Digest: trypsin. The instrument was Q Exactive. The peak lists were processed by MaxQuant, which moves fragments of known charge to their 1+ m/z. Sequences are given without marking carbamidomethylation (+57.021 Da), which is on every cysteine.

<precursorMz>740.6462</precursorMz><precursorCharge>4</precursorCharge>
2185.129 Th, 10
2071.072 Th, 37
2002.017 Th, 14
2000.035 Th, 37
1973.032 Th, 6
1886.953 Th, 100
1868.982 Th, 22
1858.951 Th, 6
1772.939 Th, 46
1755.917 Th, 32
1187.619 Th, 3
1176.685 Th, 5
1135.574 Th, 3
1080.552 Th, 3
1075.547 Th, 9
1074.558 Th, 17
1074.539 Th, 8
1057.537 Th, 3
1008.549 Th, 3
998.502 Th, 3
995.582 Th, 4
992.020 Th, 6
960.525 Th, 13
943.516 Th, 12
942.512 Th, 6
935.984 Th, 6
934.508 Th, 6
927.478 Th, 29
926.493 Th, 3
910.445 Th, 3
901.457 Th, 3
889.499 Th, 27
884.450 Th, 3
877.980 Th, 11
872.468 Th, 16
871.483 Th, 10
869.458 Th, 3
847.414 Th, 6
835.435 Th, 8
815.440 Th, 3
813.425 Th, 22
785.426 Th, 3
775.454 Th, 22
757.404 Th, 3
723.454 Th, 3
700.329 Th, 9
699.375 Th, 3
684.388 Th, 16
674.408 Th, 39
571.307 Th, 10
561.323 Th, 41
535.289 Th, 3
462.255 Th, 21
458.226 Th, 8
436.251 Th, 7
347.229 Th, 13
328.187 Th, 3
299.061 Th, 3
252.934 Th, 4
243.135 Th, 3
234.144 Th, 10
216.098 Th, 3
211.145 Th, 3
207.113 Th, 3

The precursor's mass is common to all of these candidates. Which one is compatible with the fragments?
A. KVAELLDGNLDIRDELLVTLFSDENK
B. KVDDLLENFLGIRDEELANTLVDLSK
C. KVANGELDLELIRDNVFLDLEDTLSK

B. How many b and y ions does each candidate match? 0 for A, 20 for B and 3 for C.

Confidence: 0.99
Ions assigned:
1886.953,b16
1772.939,y16
561.323,y5
674.408,y6
2071.072,b18
2000.035,b17
1755.917,y16-NH3
927.478,b8
889.499,y8
1868.982,y17-NH3
775.454,y7
462.255,y4
684.388,b6
872.468,y8-NH3
960.525,y9
347.229,y3
943.516,y17(2+)
2185.129,b19
871.483,y8-H2O
234.144,y2
571.307,b5
1075.547,b9 13C
458.226,b4
1074.539,b9
436.251,y8-H2O(2+)
934.508,y17-H2O(2+)
1858.951,a16
243.135,int LE
216.098,int NT
328.187,int LVD
910.445,b8-NH3
1187.619,b10
211.145,b2-NH3